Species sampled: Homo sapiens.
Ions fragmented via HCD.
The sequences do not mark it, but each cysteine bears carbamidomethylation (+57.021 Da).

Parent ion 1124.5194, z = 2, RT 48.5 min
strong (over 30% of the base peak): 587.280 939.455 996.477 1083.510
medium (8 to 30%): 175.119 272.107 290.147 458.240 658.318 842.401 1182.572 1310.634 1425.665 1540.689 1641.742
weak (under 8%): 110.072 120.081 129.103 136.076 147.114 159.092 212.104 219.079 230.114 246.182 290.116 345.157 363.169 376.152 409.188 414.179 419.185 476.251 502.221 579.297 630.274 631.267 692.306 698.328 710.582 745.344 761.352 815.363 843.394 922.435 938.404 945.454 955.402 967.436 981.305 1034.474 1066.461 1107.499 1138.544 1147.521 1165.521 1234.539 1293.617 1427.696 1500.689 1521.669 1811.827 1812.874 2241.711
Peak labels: 175.119 [y1 +R], 290.147 [y2 +D], 419.185 [y3 +E], 587.280 [y5 +PA], 658.318 [y6 +A], 745.344 [y7 +S], 842.401 [y8 +P], 939.455 [y9 +P], 996.477 [y10 +G], 1083.510 [y11 +S], 1182.572 [y12 +V], 1310.634 [y13 +Q], 1425.665 [y14 +D], 1540.689 [y15 +D], 1641.742 [y16 +T], 1811.827 [y18 +GL], 219.079 [b2 +MS], 290.116 [b3 +A], 938.404 [b9], 1066.461 [b10 +Q], 1165.521 [b11 +V], 922.435 [y9-17], 1293.617 [y13-17], 272.107 [b3-18], 1147.521 [b11-18], 1234.539 [b12-18], 363.169 [internal SAFG], 120.081 [immonium F]
Candidate: MSAFGLTDDQVSGPPSAPAEDR [99%]
Elemental formula: C94H146N26O36S
Calculated monoisotopic mass: 2247.0114 Da
Intensity explained: 79%
Backbone bonds with an ion: 18 of 21
Protein match: Protein TFG (TFG, Q92734)
Neutral mass: 2247.024 Da
Order taken from the database: M1-S2, G5-L6, P18-A19